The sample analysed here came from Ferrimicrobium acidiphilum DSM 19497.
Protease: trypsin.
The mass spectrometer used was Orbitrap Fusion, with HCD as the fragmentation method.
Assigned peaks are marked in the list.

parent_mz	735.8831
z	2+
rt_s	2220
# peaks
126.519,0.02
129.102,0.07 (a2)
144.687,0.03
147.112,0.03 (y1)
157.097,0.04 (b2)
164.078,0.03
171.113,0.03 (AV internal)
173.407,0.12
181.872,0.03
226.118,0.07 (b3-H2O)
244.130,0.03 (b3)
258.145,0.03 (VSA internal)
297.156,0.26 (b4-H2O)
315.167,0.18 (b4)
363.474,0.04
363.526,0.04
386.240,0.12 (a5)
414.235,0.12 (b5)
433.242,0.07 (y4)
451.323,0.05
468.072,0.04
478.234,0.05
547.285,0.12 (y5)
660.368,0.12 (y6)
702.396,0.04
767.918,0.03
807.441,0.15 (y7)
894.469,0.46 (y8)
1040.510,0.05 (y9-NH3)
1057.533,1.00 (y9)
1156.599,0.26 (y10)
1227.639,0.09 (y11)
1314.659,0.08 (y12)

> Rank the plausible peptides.
  GVSAVYSFLNSQAK (0.99)

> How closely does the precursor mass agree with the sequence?
The computed m/z is 735.8830; the error is therefore +0.1 ppm.

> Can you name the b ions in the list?
b2, b3, b4 and b5.

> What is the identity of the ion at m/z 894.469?
m/z 894.469 is assigned as y8, that is, the last 8 residues (SFLNSQAK), charge 1+.

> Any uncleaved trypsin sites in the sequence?
None present.